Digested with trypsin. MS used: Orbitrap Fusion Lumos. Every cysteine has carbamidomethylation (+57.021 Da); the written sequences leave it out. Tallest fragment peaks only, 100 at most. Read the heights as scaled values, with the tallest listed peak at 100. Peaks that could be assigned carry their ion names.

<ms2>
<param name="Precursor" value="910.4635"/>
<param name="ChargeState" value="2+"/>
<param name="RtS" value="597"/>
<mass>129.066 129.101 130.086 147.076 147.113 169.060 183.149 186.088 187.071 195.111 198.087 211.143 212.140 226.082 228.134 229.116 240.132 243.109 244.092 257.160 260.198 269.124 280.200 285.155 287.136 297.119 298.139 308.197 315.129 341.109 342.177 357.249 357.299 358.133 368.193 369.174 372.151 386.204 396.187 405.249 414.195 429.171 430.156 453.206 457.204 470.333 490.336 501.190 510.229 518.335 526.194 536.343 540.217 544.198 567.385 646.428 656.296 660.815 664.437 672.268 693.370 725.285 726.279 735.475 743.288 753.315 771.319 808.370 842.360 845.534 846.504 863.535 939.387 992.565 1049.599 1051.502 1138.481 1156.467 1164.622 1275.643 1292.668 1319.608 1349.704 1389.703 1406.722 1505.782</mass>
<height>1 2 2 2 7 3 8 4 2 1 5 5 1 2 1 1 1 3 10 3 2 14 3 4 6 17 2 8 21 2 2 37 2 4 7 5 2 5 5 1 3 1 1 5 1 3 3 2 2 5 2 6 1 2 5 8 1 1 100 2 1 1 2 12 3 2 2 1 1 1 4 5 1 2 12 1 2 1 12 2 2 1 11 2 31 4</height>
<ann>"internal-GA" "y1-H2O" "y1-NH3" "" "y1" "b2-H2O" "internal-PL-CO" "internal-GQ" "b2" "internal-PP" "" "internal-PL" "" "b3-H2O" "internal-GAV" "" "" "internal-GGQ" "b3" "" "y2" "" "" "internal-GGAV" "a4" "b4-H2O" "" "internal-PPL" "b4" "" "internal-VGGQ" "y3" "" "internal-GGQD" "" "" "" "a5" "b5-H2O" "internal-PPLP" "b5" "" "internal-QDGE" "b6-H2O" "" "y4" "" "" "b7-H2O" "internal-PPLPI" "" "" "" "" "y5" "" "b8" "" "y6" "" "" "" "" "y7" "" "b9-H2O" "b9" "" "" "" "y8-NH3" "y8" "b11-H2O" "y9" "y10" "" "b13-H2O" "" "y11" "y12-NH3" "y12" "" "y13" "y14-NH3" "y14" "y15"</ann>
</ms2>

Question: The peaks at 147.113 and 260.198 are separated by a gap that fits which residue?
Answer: The gap is 113.085, which matches leucine or isoleucine (L/I), residue mass 113.084.

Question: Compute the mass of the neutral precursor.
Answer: Using (m/z − 1.00728) × 2, the mass is 1818.912 Da.

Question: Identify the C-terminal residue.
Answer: Lysine, K.

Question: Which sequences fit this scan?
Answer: EGGAVGGQDGEQAPPLPIK
Certainty: 99%
Competing matches: none in contention

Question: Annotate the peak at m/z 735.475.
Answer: m/z 735.475 is identified as y7, representing the last 7 residues (APPLPIK), charge 1+.

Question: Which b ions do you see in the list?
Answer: b2, b3, b4, b5, b8 and b9.

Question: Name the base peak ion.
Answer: The peak at m/z 664.437 is the ion y6, which here means the last 6 residues (PPLPIK), charge 1+.

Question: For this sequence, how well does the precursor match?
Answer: The mass error is +0.7 ppm, as the calculated m/z is 910.4629.